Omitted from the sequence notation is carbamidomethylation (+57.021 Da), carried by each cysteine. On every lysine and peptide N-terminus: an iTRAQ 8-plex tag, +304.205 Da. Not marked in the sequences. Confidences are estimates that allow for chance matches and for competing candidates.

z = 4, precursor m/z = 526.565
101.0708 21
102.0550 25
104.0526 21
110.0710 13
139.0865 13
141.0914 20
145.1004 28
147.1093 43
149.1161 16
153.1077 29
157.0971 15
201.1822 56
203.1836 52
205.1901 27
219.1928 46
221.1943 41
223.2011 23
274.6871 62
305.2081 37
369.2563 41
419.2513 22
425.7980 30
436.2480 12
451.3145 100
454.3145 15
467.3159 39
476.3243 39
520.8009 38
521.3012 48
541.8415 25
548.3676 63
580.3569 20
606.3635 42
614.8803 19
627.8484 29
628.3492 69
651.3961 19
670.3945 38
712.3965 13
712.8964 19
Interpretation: KLTMEQIAEK (prob. 90%)
Explained intensity: 38%
Bond coverage: 9 of 9
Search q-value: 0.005
Precursor neutral mass: 2102.231 Da
Order not fixed by the main ion series: none
Assignments:
mz,ion
101.07,Imm-Q
102.06,Imm-E
104.05,Imm-M
305.21,whole tag
369.26,b_1++
425.80,b_2++
451.31,y_1+
467.32,b_3-H2O++
476.32,b_3++
541.84,b_4++
580.36,y_2+
606.36,b_5++
651.40,y_3+
670.39,b_6++

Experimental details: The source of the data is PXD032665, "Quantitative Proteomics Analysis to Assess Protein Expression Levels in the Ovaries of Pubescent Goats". Origin (species): Capra hircus. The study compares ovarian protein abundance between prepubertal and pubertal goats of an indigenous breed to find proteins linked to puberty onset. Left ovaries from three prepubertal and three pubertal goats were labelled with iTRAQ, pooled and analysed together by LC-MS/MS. Sample conditions: strain: Anhui white goat; material: ovary; itraq mix: prepubertal and pubertal ovaries. Digestion was done with trypsin. Spectrometer: Q Exactive HF.